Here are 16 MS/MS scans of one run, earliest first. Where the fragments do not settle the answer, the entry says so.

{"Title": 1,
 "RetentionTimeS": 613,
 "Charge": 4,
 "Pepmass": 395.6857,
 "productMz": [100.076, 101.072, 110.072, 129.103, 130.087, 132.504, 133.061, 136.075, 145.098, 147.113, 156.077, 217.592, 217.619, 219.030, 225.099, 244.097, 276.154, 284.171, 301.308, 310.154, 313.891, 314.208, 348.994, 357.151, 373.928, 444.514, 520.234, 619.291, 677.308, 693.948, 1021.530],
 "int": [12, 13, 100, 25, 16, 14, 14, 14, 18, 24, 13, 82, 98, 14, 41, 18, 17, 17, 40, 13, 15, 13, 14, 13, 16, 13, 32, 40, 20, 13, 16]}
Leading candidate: unidentified
Precursor neutral mass: 1578.714 Da

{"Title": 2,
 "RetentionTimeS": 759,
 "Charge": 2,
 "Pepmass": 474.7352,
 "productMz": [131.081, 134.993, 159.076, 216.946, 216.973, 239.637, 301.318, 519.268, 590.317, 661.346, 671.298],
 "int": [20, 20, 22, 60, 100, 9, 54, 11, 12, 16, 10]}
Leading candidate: SAEAAAEATK - 0.90
Modifications: none
Chemical formula: C38H65N11O17
Calculated mass: 947.4560 Da
Error: -0.2 ppm
Precursor neutral mass: 947.456 Da
Peak identities:
* 131.081 = a2
* 159.076 = b2
* 519.268 = y5
* 590.317 = y6
* 661.346 = y7

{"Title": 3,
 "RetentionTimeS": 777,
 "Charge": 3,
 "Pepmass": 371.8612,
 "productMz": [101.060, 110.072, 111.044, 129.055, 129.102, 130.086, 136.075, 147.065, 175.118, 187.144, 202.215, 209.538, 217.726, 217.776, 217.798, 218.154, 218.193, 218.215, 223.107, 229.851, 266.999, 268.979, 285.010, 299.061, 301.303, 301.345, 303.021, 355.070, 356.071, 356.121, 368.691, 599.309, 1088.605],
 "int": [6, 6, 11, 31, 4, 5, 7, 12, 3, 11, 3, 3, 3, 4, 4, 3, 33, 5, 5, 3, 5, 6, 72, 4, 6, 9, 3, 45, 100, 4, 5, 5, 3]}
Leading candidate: unknown
Precursor neutral mass: 1112.562 Da

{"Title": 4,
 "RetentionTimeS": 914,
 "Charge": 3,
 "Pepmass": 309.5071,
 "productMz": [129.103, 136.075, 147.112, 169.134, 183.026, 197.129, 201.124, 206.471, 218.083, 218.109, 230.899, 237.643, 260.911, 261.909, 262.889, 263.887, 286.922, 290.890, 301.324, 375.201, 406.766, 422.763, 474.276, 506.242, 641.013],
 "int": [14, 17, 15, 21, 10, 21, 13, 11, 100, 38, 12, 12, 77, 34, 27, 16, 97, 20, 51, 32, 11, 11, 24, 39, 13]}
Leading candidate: no peptide assigned
Precursor neutral mass: 925.499 Da

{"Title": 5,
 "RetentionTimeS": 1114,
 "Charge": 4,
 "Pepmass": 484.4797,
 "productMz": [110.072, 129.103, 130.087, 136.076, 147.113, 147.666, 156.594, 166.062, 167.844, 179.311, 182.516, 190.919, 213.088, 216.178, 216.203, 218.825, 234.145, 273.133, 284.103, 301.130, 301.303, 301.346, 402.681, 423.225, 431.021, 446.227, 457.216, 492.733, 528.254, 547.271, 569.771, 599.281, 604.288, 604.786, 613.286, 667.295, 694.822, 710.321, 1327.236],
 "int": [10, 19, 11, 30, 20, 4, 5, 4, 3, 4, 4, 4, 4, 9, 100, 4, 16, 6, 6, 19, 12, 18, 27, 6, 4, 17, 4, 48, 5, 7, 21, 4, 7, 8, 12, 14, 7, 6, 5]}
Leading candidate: unidentified
Precursor neutral mass: 1933.890 Da

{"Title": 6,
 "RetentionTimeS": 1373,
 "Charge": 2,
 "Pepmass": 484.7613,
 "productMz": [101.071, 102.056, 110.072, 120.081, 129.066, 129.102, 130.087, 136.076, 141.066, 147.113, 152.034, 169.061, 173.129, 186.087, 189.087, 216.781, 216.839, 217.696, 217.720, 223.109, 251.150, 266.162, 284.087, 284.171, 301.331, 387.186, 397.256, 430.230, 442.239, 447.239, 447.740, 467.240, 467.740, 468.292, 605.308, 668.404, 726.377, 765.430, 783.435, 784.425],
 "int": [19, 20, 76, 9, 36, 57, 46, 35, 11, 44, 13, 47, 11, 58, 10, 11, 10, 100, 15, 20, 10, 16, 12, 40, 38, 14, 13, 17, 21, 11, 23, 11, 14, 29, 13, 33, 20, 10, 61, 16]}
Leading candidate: none found
Precursor neutral mass: 967.508 Da

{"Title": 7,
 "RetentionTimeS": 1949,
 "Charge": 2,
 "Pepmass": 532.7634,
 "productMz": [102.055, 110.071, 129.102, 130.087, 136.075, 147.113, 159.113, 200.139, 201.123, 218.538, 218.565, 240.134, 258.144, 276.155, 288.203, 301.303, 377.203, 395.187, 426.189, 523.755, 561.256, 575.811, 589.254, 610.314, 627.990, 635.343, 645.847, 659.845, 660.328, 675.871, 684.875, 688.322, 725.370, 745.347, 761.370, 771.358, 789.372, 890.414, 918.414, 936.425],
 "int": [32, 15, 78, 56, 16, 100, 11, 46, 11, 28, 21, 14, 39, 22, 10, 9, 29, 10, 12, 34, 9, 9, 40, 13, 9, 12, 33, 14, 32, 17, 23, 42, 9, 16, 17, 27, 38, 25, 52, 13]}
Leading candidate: no reliable match
Precursor neutral mass: 1063.512 Da

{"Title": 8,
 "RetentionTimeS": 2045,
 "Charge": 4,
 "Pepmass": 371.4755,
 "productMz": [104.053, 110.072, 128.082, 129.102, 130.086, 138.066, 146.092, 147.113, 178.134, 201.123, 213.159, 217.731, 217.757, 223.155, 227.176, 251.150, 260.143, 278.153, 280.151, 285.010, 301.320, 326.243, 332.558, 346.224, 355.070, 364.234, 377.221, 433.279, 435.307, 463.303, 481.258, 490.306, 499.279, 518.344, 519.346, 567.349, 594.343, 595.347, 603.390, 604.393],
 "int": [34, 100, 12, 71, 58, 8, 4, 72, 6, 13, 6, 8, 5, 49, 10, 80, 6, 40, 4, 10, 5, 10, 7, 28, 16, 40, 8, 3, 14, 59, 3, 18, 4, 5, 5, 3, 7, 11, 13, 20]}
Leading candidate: none found
Precursor neutral mass: 1481.873 Da

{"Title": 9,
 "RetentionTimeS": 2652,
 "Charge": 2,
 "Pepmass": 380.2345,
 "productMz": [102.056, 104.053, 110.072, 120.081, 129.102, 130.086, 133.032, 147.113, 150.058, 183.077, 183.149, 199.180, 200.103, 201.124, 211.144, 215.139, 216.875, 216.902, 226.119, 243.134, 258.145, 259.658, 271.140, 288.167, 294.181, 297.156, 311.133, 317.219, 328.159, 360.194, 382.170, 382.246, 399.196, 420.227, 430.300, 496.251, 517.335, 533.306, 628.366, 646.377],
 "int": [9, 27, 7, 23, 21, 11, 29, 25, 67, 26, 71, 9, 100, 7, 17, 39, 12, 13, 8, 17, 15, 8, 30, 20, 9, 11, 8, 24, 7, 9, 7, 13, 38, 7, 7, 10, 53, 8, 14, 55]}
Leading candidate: IESIGLK - 0.35 or IESLGIK - 0.35 or LESLLGK - 0.25
Precursor neutral mass: 758.454 Da
Peak identities under the best match:
* 102.056 = Imm-E
* 129.102 = y1-H2O
* 130.086 = y1-NH3
* 147.113 = y1
* 215.139 = a2
* 243.134 = b2
* 258.145 = internal-SIG
* 317.219 = y3
* 430.300 = y4
* 517.335 = y5
* 628.366 = y6-H2O
* 646.377 = y6
Probable co-eluting peptide: AQAQPIM (2+), giving y1 150.058, b2 200.103, b3 271.140, y3 360.194, b4 399.196, b5 496.251

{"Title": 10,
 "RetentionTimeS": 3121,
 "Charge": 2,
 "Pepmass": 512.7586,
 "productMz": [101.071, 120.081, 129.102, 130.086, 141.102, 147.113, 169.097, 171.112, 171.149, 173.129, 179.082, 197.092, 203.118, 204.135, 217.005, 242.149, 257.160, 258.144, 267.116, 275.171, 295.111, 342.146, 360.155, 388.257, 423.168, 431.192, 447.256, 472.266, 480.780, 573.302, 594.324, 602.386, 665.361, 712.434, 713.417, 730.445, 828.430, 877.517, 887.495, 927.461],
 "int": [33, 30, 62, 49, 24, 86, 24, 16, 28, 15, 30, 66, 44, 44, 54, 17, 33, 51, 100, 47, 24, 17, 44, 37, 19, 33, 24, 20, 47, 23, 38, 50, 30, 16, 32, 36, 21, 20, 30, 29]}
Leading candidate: no peptide assigned
Precursor neutral mass: 1023.503 Da
Several fragments fit a peptide of similar m/z: M(ox)FQTLIQK (2+), giving y1 147.113, y2 275.171, b2 295.111, y3 388.257, b3 423.168, y5 602.386, y6 730.445, y7 877.517

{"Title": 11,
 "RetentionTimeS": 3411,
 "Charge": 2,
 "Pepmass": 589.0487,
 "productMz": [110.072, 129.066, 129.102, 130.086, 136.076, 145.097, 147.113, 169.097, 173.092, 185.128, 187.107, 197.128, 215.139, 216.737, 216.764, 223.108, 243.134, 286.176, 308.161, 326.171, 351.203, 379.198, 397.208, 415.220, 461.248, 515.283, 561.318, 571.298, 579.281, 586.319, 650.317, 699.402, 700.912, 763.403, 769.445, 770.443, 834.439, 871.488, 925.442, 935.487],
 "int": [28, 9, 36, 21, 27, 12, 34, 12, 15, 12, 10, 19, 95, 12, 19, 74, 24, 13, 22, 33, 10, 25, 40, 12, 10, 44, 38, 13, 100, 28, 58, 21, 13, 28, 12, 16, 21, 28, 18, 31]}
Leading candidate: unidentified
Precursor neutral mass: 1176.083 Da
Several fragments fit a peptide of similar m/z: EITALAPSTM(ox)K (2+), giving y1 147.113, b2 243.134, b4 415.220, y5 579.281, y6 650.317, y7 763.403, y8 834.439, y9 935.487

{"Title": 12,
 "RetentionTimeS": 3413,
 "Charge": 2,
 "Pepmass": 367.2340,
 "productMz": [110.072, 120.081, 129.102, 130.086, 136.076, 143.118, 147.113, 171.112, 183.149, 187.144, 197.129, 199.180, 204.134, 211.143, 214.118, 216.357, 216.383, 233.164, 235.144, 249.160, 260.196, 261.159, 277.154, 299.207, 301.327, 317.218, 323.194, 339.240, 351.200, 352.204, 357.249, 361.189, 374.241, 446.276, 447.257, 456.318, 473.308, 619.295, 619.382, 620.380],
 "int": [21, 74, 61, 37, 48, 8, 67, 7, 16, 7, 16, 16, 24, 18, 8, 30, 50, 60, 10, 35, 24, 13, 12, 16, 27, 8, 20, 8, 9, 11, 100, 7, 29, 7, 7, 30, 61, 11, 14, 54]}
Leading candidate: LFVGGIK - 0.90
Modifications: none
Chemical formula: C36H60N8O8
Calculated mass: 732.4534 Da
Error: +0.0 ppm
Precursor neutral mass: 732.453 Da
Peak identities:
* 120.081 = Imm-F
* 129.102 = y1-H2O
* 130.086 = y1-NH3
* 147.113 = y1
* 214.118 = internal-VGG
* 233.164 = a2
* 260.196 = y2
* 261.159 = b2
* 299.207 = y3-H2O
* 317.218 = y3
* 361.189 = internal-FVGG
* 374.241 = y4
* 473.308 = y5
* 620.380 = y6

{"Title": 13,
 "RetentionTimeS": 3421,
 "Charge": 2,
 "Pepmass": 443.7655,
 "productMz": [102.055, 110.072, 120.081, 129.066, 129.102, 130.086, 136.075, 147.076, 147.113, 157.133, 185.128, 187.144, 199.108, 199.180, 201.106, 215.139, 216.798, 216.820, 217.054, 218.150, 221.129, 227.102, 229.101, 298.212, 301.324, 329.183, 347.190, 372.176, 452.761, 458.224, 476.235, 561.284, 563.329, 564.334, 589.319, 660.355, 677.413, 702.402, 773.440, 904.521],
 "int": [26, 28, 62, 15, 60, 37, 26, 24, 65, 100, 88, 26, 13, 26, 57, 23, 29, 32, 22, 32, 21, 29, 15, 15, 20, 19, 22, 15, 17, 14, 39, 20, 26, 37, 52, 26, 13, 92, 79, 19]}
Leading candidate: IALLEEAK - 0.98
Modifications: none
Chemical formula: C40H71N9O13
Calculated mass: 885.5171 Da
Error: -0.8 ppm
Precursor neutral mass: 885.516 Da
Peak identities:
* 102.055 = Imm-E
* 129.102 = y1-H2O
* 130.086 = y1-NH3
* 147.113 = y1
* 157.133 = a2
* 185.128 = b2
* 218.150 = y2
* 298.212 = b3
* 329.183 = y3-H2O
* 347.190 = y3
* 372.176 = internal-LEE
* 458.224 = y4-H2O
* 476.235 = y4
* 589.319 = y5
* 702.402 = y6
* 773.440 = y7

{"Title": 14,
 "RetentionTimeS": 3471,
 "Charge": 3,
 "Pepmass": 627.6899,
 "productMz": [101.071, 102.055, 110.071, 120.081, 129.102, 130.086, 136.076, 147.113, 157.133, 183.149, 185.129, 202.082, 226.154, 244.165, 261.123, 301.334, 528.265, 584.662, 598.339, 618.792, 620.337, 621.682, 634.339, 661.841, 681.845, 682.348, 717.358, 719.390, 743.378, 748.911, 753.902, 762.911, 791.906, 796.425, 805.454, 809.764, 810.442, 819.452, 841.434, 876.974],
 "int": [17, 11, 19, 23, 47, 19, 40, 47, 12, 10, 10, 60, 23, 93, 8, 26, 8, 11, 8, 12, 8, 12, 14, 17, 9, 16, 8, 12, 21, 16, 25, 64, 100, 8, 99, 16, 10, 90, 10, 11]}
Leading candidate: APAASRLRVESELGSLPK - 0.90
Modifications: none
Chemical formula: C81H141N25O26
Calculated mass: 1880.0480 Da
Error: -0.0 ppm
Precursor neutral mass: 1880.048 Da
Peak identities:
* 102.055 = Imm-E
* 129.102 = y1-H2O
* 130.086 = y1-NH3
* 147.113 = y1
* 226.154 = y2-H2O
* 244.165 = y2
* 621.682 = precursor-H2O+++
* 634.339 = b12++
* 719.390 = b14++
* 753.902 = b15-H2O++
* 762.911 = b15++
* 810.442 = b16-H2O++
* 819.452 = b16++

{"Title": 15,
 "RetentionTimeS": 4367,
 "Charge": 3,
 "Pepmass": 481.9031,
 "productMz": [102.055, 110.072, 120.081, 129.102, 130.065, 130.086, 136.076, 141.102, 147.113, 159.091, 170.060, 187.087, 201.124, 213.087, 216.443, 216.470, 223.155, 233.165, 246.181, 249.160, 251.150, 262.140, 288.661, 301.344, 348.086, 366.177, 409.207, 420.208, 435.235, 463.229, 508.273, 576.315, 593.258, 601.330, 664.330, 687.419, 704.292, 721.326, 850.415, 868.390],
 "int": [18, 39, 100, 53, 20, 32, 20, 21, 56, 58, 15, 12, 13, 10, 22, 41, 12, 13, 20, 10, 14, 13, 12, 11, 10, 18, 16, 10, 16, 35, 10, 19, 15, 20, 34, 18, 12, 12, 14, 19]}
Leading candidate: LIHEVEEMGGMAK - 0.70
Precursor neutral mass: 1442.687 Da
Peak identities:
* 102.055 = Imm-E
* 110.072 = Imm-H
* 129.102 = y1-H2O
* 130.086 = y1-NH3
* 147.113 = y1
* 201.124 = y2-NH3
* 366.177 = internal-HEV
* 463.229 = y5
* 850.415 = b7

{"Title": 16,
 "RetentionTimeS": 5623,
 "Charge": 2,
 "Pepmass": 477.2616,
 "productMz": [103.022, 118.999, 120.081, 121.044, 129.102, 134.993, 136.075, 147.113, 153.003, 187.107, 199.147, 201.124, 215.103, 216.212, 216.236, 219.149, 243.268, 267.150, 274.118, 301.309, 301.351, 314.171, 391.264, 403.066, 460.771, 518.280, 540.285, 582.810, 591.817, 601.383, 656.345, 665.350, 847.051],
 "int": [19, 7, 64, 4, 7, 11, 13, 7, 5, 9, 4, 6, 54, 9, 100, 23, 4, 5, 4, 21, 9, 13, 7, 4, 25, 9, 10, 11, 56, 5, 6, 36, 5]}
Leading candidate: no peptide assigned
Precursor neutral mass: 952.509 Da

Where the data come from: Species of origin: Mus musculus. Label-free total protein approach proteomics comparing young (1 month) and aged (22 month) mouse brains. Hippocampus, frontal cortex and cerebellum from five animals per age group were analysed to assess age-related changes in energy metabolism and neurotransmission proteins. Brain regions lysed in SDS; MED FASP digestion with LysC then trypsin without cysteine alkylation; LC-MS/MS on Q Exactive HF; MaxQuant analysis with total protein approach quantification. Conditions of this sample: strain: C57BL/10J; extract: SDS lysate, MED FASP LysC and trypsin digest. Cleaved with trypsin. Fragmentation: HCD; instrument: Q Exactive HF.